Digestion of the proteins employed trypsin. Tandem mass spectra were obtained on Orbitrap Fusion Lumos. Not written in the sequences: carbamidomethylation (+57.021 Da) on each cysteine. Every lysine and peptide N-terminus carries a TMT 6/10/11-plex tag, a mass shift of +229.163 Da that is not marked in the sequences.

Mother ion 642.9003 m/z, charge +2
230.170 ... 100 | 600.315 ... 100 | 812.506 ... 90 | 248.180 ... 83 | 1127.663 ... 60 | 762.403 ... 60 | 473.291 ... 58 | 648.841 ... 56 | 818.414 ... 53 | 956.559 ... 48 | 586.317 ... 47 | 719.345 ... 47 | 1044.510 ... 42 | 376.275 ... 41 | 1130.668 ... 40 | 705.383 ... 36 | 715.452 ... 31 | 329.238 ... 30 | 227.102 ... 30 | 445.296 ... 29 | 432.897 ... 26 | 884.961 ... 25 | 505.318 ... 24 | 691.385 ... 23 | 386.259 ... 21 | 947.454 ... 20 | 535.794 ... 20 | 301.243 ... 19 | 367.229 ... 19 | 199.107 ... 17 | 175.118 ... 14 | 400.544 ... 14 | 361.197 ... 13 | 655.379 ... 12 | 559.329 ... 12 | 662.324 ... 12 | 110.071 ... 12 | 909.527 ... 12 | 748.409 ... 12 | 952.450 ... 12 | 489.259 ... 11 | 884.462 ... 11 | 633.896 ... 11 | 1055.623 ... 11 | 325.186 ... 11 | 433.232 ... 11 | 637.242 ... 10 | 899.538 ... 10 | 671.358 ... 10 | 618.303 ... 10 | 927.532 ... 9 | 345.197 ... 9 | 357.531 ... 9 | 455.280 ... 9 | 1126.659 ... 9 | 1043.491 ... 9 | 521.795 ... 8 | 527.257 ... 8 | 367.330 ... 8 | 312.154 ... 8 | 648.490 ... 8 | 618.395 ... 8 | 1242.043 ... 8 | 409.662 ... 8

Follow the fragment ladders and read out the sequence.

Precursor m/z 642.9003 at 2+ works out to 1283.786 Da neutral mass.

y series, read from the C-terminus, starting from water plus a proton (19.018):
y1 376.275: +357.257 = K(+229.16)
y2 505.318: +129.043 = E
y3 618.395: +113.077 = L/I
y4 715.452: +97.057 = P
y5 812.506: +97.054 = P
y6 899.538: +87.032 = S
y7 956.559: +57.021 = G
From: last y ion; to: whole peptide (MH+); difference: 328.23 = V with the terminal +229.16

b-ion ladder, read starting at the N-terminus, from a single proton (1.007):
b1 329.238: +328.231 = V with the terminal +229.16
b2 386.259: +57.021 = G
b3 473.291: +87.032 = S
b? 909.527: +436.236 = an unassigned stretch
Mass difference, last b ion to MH+ minus H2O: 357.26 = K(+229.16)

The sequence assigned to this spectrum is VGSPPLEK, and its computed mass is 1283.785 Da. Caveat: nothing in these steps tells L from I.

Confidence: 99%
Fragment matches: 376.28 is y1; 505.32 is y2; 618.40 is y3; 715.45 is y4; 812.51 is y5; 899.54 is y6; 956.56 is y7; 329.24 is b1; 386.26 is b2; 473.29 is b3; 909.53 is b7; 455.28 is b3-H2O; 301.24 is a1; 445.30 is a3; 633.90 is precursor-H2O++; 230.17 is cleaved tag